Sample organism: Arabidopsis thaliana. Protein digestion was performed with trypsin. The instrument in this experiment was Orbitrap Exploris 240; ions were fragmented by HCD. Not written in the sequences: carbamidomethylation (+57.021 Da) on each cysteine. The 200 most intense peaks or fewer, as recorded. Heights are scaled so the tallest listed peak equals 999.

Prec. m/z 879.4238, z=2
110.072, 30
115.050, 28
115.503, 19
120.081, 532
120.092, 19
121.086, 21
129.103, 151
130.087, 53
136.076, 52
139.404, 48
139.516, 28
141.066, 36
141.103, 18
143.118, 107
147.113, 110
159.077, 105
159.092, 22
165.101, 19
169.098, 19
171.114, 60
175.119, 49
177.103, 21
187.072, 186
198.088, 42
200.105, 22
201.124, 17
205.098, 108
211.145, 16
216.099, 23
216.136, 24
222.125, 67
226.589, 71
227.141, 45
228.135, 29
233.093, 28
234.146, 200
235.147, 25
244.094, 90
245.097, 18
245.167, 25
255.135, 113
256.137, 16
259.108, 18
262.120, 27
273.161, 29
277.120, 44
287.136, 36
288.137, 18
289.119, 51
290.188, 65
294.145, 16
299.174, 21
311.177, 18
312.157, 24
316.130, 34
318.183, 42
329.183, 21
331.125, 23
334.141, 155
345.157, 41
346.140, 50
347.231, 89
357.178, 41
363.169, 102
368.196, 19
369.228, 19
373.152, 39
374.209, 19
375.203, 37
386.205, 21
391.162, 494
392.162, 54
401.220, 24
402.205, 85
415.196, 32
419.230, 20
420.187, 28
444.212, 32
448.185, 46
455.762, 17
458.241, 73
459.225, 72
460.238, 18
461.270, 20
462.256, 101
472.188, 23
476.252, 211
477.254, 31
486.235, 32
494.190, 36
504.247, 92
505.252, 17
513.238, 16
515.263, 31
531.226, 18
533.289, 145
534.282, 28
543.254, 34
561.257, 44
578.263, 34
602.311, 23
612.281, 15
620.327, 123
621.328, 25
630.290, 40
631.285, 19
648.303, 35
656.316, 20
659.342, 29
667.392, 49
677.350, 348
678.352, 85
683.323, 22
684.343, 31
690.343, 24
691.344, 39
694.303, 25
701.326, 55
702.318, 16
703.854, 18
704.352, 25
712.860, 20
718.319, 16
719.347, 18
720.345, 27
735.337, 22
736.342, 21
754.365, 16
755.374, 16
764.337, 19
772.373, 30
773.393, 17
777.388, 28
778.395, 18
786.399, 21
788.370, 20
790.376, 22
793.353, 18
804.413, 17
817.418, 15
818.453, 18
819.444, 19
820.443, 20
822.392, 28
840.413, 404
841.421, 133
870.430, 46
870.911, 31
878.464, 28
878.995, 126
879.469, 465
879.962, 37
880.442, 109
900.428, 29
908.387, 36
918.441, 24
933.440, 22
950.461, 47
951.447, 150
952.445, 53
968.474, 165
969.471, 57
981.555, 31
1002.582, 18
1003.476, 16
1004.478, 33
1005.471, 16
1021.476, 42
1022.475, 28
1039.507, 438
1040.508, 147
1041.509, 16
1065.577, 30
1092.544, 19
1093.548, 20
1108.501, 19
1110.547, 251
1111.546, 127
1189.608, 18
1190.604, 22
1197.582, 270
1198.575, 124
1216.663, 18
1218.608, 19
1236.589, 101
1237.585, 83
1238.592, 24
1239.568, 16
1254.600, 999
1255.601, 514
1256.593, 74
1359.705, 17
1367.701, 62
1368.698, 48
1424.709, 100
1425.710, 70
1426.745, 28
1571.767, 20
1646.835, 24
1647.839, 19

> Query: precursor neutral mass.
1756.833 Da; that is (m/z − 1.00728) times 2.

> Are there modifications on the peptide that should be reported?
Modifications to report: none.

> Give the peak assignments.
1254.60 y13, 120.08 Imm-F, 1255.60 y13 iso1, 391.16 b4, 1039.51 y10, 840.41 y8, 677.35 y7, 1197.58 y12, 1110.55 y11, 476.25 a5, 234.15 y2, 187.07 b2, 968.47 y9, 334.14 b3, 129.10 y1-H2O, 951.45 y9-NH3, 1040.51 y10 iso1, 533.29 y5, 841.42 y8 iso1, 1111.55 y11 iso1, 620.33 y6, 147.11 y1, 205.10 int(FG), 143.12 int(GI-CO), 159.08 a2, 363.17 a4, 462.26 y4, 1236.59 y13-H2O, 1424.71 y15, 504.25 b5, 347.23 y3, 678.35 y7 iso1, 1237.59 y13-H2O iso1, 1425.71 y15 iso1, 171.11 int(GI), 969.47 y9 iso1, 701.33 b8-H2O, 392.16 b4 iso1, 952.45 y9-NH3 iso1, 130.09 y1-NH3, 136.08 Imm-Y, 950.46 y9-H2O, 277.12 int(EF), 198.09 int(GSA-H2O), 318.18 int(FGI), 630.29 b7-H2O, 373.15 b4-H2O, 375.20 int(FGIG), 287.14 int(GSAA), 648.30 b7, 316.13 b3-H2O, 543.25 b6-H2O, 486.24 b5-H2O, 477.25 a5 iso1, 870.91 precursor-NH3++, 684.34 y14++, 772.37 b9-H2O, 228.14 int(GIG), 900.43 b10-H2O, 659.34 y7-H2O, 420.19 int(AQYG), 777.39 y16-H2O++, 235.15 y2 iso1, 621.33 y6 iso1, 704.35 y15-NH3++, 918.44 b10, 216.14 y2-H2O, 1238.59 y13-H2O iso2, 602.31 y6-H2O, 216.10 int(GSA), 331.13 int(GSAD), 200.11 int(AQ), 790.38 b9, 121.09 Imm-F iso1, 786.40 y16++, 177.10 int(FG-CO), 329.18 int(IGSA), 1093.55 y11-H2O iso1, 712.86 y15++, 1571.77 y16, 1092.54 y11-H2O, 259.11 int(EF-H2O), 703.85 y15-H2O++, 505.25 b5 iso1, 201.12 int(LS), 1041.51 y10 iso2

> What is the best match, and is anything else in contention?
GEFGIGSAAQYGSADLSK [near certain, 99%]

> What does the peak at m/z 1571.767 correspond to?
The ion observed at m/z 1571.767 is y16. It represents the last 16 residues (FGIGSAAQYGSADLSK), charge 1+.